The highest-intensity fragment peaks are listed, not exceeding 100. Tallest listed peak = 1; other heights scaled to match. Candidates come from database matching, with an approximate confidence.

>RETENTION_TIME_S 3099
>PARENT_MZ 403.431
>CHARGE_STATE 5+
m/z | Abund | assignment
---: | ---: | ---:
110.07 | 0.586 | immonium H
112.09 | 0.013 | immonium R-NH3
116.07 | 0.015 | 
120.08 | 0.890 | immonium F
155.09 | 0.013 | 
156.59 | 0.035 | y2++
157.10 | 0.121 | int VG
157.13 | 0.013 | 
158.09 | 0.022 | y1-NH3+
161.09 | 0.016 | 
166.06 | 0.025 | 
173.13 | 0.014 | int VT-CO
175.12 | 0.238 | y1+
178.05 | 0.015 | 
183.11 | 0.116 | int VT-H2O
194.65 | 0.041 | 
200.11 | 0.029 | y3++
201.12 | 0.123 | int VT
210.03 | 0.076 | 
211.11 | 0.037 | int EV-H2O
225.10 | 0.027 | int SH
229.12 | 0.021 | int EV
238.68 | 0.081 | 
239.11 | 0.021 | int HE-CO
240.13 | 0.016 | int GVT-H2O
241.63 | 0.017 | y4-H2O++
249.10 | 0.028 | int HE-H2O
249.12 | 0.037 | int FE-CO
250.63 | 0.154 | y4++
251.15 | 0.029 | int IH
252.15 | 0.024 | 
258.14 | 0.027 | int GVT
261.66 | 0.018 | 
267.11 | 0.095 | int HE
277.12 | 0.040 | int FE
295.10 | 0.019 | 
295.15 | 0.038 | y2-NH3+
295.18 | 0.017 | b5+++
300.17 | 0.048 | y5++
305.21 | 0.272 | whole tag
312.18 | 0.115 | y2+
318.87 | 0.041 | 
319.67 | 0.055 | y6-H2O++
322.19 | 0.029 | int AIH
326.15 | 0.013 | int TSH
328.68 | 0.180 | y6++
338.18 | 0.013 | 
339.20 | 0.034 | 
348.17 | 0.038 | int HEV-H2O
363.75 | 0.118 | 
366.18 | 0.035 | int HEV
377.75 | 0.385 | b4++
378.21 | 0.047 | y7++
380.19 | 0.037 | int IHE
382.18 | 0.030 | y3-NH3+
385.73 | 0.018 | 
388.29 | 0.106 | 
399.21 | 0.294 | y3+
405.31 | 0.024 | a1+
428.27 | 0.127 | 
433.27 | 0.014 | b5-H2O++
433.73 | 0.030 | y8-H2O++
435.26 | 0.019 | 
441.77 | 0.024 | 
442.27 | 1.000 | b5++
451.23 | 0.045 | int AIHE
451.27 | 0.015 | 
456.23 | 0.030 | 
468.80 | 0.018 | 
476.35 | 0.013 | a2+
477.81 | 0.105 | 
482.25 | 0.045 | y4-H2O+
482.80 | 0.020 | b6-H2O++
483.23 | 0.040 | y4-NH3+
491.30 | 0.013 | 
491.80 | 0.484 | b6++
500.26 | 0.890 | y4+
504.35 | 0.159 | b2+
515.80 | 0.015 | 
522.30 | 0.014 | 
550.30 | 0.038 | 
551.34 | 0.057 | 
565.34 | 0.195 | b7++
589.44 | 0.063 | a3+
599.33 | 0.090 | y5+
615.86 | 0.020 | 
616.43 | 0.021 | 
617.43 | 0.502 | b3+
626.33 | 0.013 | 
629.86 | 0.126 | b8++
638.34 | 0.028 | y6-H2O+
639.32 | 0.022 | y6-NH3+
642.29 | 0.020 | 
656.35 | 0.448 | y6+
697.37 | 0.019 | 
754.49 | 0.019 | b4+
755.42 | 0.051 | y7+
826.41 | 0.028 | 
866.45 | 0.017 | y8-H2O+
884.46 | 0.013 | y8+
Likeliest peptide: K(tmtpro)AIHEVFEVGVTSHR
Estimated probability: 0.85
Not ruled out: (tmtpro)-KAIHEVFEVGVTSHR (0.10)
Calculated monoisotopic mass: 2012.1128 Da
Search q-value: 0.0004
Protein match: Ras-related GTP-binding protein C (Rragc, Q99K70)
Protein's organism: Mus musculus
Measured neutral mass: 2012.119 Da
Order not shown by the fragments: K1-A2

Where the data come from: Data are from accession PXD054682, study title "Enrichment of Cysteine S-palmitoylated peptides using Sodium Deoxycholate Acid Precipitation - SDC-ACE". The study covers Acyrthosiphon pisum and Mus musculus. The digesting enzyme was trypsin. Spectra were acquired by HCD fragmentation.